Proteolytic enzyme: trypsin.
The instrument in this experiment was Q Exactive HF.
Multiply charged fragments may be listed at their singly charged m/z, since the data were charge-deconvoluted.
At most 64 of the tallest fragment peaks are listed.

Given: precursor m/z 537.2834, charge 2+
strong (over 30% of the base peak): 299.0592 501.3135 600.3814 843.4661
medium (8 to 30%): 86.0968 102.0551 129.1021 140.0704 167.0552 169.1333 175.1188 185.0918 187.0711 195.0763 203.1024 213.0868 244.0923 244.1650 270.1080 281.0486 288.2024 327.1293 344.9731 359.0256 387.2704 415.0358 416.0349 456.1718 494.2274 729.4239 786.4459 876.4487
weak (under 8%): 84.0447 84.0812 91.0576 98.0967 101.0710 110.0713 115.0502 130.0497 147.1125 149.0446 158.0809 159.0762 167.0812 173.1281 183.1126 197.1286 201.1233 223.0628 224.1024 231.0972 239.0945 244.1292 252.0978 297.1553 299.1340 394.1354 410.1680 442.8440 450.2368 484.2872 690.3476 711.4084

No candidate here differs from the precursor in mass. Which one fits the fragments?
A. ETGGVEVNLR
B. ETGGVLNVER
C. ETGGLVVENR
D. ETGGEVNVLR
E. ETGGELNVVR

Answer: D
Matched fragment ions of the b and y series: 7 for A, 5 for B, 5 for C, 9 for D and 6 for E.

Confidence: very strong, 99%
Peak annotations:
ion	m/z
y1	175.12
y2	288.20
y3	387.27
y4	501.31
y5	600.38
y6	729.42
y7	786.45
y8	843.47
b2	231.10
y4-NH3	484.29
y6-H2O	711.41
b2-H2O	213.09
b3-H2O	270.11
b4-H2O	327.13
b5-H2O	456.17
a1	102.06
a2	203.10
internal GG	115.05
internal TG	159.08
internal GE	187.07
internal GGE	244.09
imm(E-H2O)	84.04
imm(L/I)	86.10